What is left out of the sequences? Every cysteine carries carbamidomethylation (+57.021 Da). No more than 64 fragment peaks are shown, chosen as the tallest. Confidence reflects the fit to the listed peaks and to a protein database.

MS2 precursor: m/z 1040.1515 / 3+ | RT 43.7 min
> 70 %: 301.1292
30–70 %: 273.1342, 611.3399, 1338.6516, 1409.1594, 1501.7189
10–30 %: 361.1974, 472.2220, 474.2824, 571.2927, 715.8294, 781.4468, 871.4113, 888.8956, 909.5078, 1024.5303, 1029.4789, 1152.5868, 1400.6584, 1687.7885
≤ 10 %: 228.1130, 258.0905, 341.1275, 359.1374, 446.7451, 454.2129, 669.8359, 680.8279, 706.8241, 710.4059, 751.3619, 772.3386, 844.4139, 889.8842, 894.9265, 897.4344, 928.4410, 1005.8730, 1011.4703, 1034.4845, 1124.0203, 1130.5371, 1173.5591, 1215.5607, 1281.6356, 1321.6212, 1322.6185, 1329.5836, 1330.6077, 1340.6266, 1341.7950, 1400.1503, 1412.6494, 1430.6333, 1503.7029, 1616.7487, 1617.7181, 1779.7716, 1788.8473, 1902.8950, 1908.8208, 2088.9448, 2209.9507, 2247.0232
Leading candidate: HYPCTLVGTWNTWYGEQDQAVHLWR as its M+1 isotope
Probability: 90%
PTMs: only the fixed ones
Theoretical neutral mass: 3116.4352 Da
Matched intensity: 89%
Bonds covered: 19 of 24
Source protein: Protein NipSnap homolog 2 (NIPSNAP2, O75323)
Location: 105-129
Species: Homo sapiens
Residues the ladder does not order: H1-Y2, P3-L6, W24-R25
Fragment ions: 361.1974 -> y2, 474.2824 -> y3, 611.3399 -> y4, 710.4059 -> y5, 781.4468 -> y6, 909.5078 -> y7, 1024.5303 -> y8, 1152.5868 -> y9, 1281.6356 -> y10, 1338.6516 -> y11, 669.8359 -> y11++, 1501.7189 -> y12, 751.3619 -> y12++, 1687.7885 -> y13, 844.4139 -> y13++, 1788.8473 -> y14, 894.9265 -> y14++, 1902.8950 -> y15, 2088.9448 -> y16, 2247.0232 -> y18, 1124.0203 -> y18++, 1173.5591 -> y19++, 1409.1594 -> y23++, 301.1292 -> b2, 772.3386 -> b6, 871.4113 -> b7, 928.4410 -> b8, 1029.4789 -> b9, 1215.5607 -> b10, 1329.5836 -> b11, 1430.6333 -> b12, 715.8294 -> b12++, 1616.7487 -> b13, 1779.7716 -> b14, 446.7451 -> y7-NH3++, 1321.6212 -> y11-NH3, 1400.1503 -> y23-H2O++, 1400.6584 -> y23-NH3++, 1011.4703 -> b9-H2O, 1412.6494 -> b12-H2O, 706.8241 -> b12-H2O++, 273.1342 -> a2, 258.0905 -> PC internal, 341.1275 -> PCT-H2O internal, 359.1374 -> PCT internal, 472.2220 -> PCTL internal, 571.2927 -> PCTLV internal, 1322.6185 -> y11-NH3 isotope

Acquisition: The specimen is from Homo sapiens. Conditions of this sample: run type: fraction series; strain: MHCC97H; material: cells; health: hepatocellular carcinoma; method: Q Exactive, data-dependent LC-MS/MS; fraction: fraction 16. How were the ions fragmented? By HCD.